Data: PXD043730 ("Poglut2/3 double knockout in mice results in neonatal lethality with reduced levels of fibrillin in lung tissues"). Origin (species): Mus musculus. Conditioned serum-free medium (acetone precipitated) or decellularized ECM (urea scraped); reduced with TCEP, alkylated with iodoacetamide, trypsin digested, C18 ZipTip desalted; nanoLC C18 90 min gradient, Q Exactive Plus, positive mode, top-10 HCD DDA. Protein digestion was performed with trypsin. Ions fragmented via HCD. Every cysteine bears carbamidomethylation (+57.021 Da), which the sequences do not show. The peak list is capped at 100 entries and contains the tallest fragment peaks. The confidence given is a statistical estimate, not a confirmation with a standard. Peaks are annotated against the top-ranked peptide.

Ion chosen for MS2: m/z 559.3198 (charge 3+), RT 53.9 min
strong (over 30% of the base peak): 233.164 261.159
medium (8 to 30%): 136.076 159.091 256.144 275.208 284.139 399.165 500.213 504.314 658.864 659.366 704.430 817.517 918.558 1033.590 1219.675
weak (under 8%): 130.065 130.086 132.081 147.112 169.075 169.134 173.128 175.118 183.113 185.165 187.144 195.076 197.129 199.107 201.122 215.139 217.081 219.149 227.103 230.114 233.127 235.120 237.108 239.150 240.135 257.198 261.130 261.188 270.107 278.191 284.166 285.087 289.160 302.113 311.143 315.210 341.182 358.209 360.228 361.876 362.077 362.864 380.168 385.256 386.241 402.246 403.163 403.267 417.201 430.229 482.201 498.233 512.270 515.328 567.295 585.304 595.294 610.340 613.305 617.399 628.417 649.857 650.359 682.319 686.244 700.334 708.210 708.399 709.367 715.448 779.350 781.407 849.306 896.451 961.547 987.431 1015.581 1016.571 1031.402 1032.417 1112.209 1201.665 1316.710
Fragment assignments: 147.112 is y1, 275.208 is y2, 403.267 is y3, 504.314 is y4, 617.399 is y5, 704.430 is y6, 817.517 is y7, 918.558 is y8, 1033.590 is y9, 1219.675 is y10, 610.340 is y10++, 1316.710 is y11, 658.864 is y11++, 708.399 is y12++, 261.159 is b2, 360.228 is b3, 130.086 is y1-NH3, 257.198 is y2-H2O, 385.256 is y3-H2O, 386.241 is y3-NH3, 1015.581 is y9-H2O, 1016.571 is y9-NH3, 1201.665 is y10-H2O, 649.857 is y11-H2O++, 233.164 is a2, 169.134 is int(VP-CO), 173.128 is int(LS-CO), 183.113 is int(LS-H2O), 187.144 is int(TL-CO), 197.129 is int(VP), 201.122 is int(LS), 215.139 is int(TL), 217.081 is int(DT), 230.114 is int(TQ), 256.144 is int(PW-CO), 284.139 is int(PW), 302.113 is int(WD), 358.209 is int(TQK), 399.165 is int(PWD), 403.163 is int(WDT), 417.201 is int(DTLS), 430.229 is int(SITQ), 498.233 is int(VPWD), 500.213 is int(PWDT), 700.334 is int(PWDTLS), 159.091 is immonium W, 650.359 is y11-H2O++ iso1, 659.366 is y11++ iso1
Peptide candidates:
* FIVPWDTLSITQKK (firm)
PTMs: none
Calculated monoisotopic mass: 1674.9345 Da
Precursor mass error: +1.8 ppm
Bonds covered: 12 of 13
From protein: Metalloproteinase inhibitor 2 (Timp2, P25785)
Cleavage: one end was not made by the enzyme
Residues the ladder does not order: F1-I2